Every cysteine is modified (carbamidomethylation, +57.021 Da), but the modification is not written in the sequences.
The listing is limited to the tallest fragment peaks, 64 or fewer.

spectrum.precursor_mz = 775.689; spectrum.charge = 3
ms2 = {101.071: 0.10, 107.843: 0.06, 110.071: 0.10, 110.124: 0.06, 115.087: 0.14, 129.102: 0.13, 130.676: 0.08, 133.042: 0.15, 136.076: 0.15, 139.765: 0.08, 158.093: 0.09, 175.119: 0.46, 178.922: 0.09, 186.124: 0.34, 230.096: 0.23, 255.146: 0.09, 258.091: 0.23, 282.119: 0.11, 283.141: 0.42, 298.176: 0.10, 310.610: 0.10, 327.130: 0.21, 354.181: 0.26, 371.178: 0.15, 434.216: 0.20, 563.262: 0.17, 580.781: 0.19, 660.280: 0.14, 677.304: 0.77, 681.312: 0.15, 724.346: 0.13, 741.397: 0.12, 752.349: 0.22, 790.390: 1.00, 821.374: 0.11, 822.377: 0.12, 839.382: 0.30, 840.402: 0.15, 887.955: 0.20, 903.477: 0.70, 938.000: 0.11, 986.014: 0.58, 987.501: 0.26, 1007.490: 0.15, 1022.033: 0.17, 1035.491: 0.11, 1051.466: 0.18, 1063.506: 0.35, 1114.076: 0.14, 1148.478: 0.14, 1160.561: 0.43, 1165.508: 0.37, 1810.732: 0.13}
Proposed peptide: NVGSHWASPDNPCLINECVR [99%]
Share of listed intensity explained: 64%
Organism: Zalophus californianus
Measured neutral mass: 2324.045 Da
Residues whose order the peaks leave open: N1-W6, P9-D10, C18-V19
Fragment assignments: imm. H 110.07 | imm. C(cam) 133.04 | y1-NH3 158.09 | y1 175.12 | a2 186.12 | internal-PC-CO 230.10 | internal-PC 258.09 | internal-GSH 282.12 | internal-PDN 327.13 | internal-PCL 371.18 | y3 434.22 | y4 563.26 | y9^2 580.78 | y5-NH3 660.28 | y5 677.30 | b6 681.31 | b7 752.35 | y6 790.39 | b8-H2O 821.37 | b8 839.38 | y7 903.48 | b10 1051.47 | y8 1063.51 | b11-NH3 1148.48 | y9 1160.56 | b11 1165.51

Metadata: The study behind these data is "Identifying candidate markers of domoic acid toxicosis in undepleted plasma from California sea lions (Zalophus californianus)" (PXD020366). The biological material was derived from Zalophus californianus. Conditions of this sample: material: plasma, undepleted. Protein cleavage by trypsin. Mass spectrometer used: Orbitrap Fusion Lumos.